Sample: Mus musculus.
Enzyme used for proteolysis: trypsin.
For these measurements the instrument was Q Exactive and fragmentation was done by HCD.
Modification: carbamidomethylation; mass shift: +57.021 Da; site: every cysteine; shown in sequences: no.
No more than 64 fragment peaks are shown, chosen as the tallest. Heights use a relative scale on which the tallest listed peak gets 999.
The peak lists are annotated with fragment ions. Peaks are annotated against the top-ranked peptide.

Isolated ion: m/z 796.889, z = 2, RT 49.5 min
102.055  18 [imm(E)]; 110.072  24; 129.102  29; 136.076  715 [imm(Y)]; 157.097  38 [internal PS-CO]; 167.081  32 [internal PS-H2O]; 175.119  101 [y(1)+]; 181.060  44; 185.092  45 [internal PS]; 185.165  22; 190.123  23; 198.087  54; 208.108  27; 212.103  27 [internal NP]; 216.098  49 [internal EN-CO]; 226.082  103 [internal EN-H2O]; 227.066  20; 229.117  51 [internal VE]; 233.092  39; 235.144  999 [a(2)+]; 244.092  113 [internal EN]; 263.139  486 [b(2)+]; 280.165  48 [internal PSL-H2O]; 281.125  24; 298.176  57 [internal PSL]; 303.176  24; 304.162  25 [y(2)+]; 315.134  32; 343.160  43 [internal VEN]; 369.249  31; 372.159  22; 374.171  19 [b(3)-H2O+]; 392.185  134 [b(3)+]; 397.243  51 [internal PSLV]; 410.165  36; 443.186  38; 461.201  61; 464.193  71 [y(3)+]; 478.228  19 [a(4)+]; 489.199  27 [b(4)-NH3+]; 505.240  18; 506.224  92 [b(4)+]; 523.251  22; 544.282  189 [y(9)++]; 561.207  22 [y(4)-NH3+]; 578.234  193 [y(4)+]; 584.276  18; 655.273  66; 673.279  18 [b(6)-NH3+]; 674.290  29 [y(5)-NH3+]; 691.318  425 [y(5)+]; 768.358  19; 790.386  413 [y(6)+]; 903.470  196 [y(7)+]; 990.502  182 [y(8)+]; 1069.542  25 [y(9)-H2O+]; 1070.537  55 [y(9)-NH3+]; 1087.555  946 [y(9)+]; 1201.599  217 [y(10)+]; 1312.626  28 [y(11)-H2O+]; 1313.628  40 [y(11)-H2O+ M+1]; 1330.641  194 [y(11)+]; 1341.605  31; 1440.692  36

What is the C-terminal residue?
R = arginine.

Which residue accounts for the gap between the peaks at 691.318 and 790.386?
A gap of 99.068 fits valine (V), residue mass 99.068.

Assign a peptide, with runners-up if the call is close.
YVENPSLVLNCER
Estimated confidence: confident
Lower-ranked matches: none

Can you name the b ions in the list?
b2, b3 and b4.

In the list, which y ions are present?
y1, y2, y3, y4, y5, y6, y7, y8, y9, y10 and y11.

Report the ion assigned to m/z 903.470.
It is y(7)+ at m/z 903.470: the last 7 residues (LVLNCER), charge 1+.

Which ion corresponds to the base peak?
m/z 235.144 = a(2)+; the first 2 residues (YV), charge 1+, minus CO.